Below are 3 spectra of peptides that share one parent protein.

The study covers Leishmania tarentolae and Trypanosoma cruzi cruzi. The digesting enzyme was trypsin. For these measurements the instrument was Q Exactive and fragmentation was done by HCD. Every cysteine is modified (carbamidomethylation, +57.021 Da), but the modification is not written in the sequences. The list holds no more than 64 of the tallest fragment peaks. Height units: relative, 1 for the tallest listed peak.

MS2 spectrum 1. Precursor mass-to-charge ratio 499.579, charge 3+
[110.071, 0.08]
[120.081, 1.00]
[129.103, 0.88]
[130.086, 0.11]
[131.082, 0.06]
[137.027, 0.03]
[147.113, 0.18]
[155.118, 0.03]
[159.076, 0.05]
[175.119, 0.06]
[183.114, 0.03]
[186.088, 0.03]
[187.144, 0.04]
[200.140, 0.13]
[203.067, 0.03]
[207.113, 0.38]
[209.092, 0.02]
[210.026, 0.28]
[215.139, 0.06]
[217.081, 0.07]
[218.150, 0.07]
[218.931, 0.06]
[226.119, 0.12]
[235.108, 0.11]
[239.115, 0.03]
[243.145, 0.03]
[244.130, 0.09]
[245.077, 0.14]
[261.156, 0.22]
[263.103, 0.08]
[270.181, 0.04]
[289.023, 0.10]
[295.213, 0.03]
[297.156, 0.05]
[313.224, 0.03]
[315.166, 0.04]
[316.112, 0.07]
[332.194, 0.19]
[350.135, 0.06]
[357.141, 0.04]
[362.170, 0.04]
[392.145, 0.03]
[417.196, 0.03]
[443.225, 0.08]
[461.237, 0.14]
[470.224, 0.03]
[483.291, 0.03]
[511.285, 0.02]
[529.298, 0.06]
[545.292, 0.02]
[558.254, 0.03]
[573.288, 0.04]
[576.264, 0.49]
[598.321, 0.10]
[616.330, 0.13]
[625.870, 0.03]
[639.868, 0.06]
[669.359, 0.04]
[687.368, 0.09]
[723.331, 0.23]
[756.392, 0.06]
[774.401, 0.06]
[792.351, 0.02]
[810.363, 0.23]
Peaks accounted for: [(147.113, "y1 +K"), (261.156, "y2 +N"), (131.082, "y2++"), (332.194, "y3 +A"), (461.237, "y4 +E"), (576.264, "y5 +D"), (723.331, "y6 +F"), (362.170, "y6++"), (810.363, "y7 +S"), (200.140, "b2 +AK"), (313.224, "b3 +L"), (529.298, "b5 +TD"), (616.330, "b6 +S"), (687.368, "b7 +A"), (774.401, "b8 +S"), (129.103, "y1-H2O"), (130.086, "y1-NH3"), (243.145, "y2-H2O"), (244.130, "y2-NH3"), (315.166, "y3-NH3"), (443.225, "y4-H2O"), (558.254, "y5-H2O"), (792.351, "y7-H2O"), (183.114, "b2-NH3"), (295.213, "b3-H2O"), (511.285, "b5-H2O"), (598.321, "b6-H2O"), (669.359, "b7-H2O"), (756.392, "b8-H2O"), (159.076, "internal-SA"), (186.088, "internal-AN"), (187.144, "internal-LT-CO"), (203.067, "internal-DS"), (207.113, "internal-SF-CO"), (215.139, "internal-LT"), (217.081, "internal-TD"), (235.108, "internal-SF"), (245.077, "internal-DE"), (263.103, "internal-FD"), (316.112, "internal-DEA"), (350.135, "internal-SFD"), (392.145, "internal-FDE"), (417.196, "internal-LTDS"), (120.081, "Imm-F")]
First choice: AKLTDSASFDEANK - 99%

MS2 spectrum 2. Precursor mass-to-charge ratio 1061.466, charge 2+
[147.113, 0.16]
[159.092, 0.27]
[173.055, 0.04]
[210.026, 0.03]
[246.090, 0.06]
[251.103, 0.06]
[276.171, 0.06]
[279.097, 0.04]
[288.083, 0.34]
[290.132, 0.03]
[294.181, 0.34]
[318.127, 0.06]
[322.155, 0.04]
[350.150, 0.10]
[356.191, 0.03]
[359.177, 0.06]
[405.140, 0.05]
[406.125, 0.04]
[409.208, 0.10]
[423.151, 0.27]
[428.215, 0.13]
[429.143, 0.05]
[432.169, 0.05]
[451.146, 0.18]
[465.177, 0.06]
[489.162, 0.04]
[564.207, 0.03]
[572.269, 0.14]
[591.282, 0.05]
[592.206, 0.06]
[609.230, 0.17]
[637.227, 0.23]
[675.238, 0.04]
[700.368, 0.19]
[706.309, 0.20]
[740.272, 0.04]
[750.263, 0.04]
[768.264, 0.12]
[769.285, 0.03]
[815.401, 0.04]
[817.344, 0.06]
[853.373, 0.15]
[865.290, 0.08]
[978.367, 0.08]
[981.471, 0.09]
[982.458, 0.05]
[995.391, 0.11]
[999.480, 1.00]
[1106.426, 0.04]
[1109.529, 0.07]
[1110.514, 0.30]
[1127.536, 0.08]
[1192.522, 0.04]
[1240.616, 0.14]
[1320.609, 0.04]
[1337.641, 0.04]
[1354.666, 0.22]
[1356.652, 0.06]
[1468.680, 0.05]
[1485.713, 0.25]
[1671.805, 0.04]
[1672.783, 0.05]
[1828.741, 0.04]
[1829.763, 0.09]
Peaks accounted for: [(147.113, "y1 +K"), (294.181, "y2 +F"), (409.208, "y3 +D"), (572.269, "y4 +Y"), (700.368, "y5 +K"), (815.401, "y6 +D"), (999.480, "y8 +PS"), (1127.536, "y9 +Q"), (1240.616, "y10 +L"), (1354.666, "y11 +N"), (1485.713, "y12 +M"), (173.055, "b2 +GD"), (288.083, "b3 +D"), (451.146, "b4 +Y"), (637.227, "b5 +W"), (768.264, "b6 +M"), (995.391, "b8 +NL"), (1828.741, "b15"), (276.171, "y2-H2O"), (981.471, "y8-H2O"), (982.458, "y8-NH3"), (1109.529, "y9-H2O"), (1110.514, "y9-NH3"), (1337.641, "y11-NH3"), (1468.680, "y12-NH3"), (750.263, "b6-H2O"), (865.290, "b7-NH3"), (978.367, "b8-NH3"), (1106.426, "b9-NH3"), (423.151, "a4"), (609.230, "a5"), (740.272, "a6"), (246.090, "internal-MN"), (251.103, "internal-DY-CO"), (279.097, "internal-DY"), (290.132, "internal-WM-CO"), (318.127, "internal-WM"), (322.155, "internal-YW-CO"), (350.150, "internal-YW"), (356.191, "internal-NLQ"), (359.177, "internal-MNL"), (428.215, "internal-PSDK"), (432.169, "internal-WMN"), (465.177, "internal-DYW"), (159.092, "Imm-W")]
First choice: GDDYWMNLQPSDKYDFK - 99%

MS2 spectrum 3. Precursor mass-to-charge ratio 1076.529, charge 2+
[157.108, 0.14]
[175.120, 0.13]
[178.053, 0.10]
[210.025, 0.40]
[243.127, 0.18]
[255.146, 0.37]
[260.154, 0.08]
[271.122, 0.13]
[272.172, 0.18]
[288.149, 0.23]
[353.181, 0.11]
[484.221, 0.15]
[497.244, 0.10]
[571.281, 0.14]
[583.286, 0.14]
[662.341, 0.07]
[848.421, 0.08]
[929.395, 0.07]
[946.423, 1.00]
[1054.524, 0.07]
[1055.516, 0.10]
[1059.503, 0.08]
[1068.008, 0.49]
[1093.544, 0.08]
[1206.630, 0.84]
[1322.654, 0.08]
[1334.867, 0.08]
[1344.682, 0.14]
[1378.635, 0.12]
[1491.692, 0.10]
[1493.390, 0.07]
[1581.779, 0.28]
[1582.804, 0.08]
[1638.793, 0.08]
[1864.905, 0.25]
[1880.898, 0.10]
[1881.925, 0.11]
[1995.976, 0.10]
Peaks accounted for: [(175.120, "y1 +R"), (272.172, "y2 +P"), (1093.544, "y9"), (1206.630, "y10 +L"), (1581.779, "y13 +PYD"), (1864.905, "y15 +PW"), (1995.976, "y16 +M"), (288.149, "b2 +RM"), (571.281, "b4 +PW"), (946.423, "b7 +PYD"), (1059.503, "b8 +L"), (1378.635, "b11 +TSM"), (1491.692, "b12 +I"), (1638.793, "b13 +F"), (1880.898, "b15 +NQ"), (157.108, "y1-H2O"), (255.146, "y2-NH3"), (497.244, "y4-NH3"), (271.122, "b2-NH3"), (929.395, "b7-NH3"), (260.154, "a2"), (1068.008, "prec-NH3++")]
First choice: RMPWPYDLTSMIFNQPR - 99%

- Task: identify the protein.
  30s ribosomal protein S17-like protein (LtaPh_3538600, A0A640KTH7, Leishmania tarentolae).

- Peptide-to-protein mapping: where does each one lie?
  RMPWPYDLTSMIFNQPR (73-89), AKLTDSASFDEANK (234-247), GDDYWMNLQPSDKYDFK (290-306).

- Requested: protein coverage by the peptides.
  Of the 312 residues in the protein, the peptides cover 48, or 15%.